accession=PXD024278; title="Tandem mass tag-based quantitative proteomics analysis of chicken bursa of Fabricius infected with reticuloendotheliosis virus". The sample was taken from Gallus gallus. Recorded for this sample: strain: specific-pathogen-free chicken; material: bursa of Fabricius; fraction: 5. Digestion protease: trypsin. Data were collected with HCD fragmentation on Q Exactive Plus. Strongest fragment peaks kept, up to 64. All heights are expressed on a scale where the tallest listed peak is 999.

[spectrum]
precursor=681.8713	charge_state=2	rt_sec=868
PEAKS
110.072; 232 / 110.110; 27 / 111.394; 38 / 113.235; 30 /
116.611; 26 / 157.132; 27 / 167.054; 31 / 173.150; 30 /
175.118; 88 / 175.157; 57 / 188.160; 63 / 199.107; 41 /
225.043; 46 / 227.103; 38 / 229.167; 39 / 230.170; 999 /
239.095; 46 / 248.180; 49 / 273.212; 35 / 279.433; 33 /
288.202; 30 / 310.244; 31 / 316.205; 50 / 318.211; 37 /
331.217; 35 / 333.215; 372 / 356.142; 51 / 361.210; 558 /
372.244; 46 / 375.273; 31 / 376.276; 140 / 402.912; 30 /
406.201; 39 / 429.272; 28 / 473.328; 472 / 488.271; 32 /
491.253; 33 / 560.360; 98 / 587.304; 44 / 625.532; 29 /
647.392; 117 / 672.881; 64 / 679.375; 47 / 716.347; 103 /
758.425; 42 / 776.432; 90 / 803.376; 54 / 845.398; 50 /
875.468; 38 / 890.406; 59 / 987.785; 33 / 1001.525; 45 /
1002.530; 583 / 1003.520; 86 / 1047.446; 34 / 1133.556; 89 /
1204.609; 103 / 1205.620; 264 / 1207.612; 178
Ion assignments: y1 +K[TMT6plex] (376.276); y2 +P (473.328); y3 +S (560.360); y4 +S (647.392); y5 +E (776.432); y7 +PE (1002.530); b1 +[TMT6plex]-M (361.210); b3 +PE (587.304); b4 +E (716.347); b5 +S (803.376); b6 +S (890.406); y5-18 (758.425); a1 (333.215); internal-PE-28 (199.107); internal-PE (227.103); internal-PEE (356.142); cleaved tag (230.170)
Top hit: [TMT6plex]-MPEESSPK[TMT6plex]
Confidence: secure, 99%
Mods: a TMT 6/10/11-plex tag on the N-terminus and a TMT 6/10/11-plex tag on K8; Chemical formula: C53[13C]8H101N11[15N]2O19S; Precursor mass error: +1.0 ppm; Matched intensity: 62%; Organism: Gallus gallus; Measured neutral mass: 1361.728 Da; Residues whose order the peaks leave open: P2-E3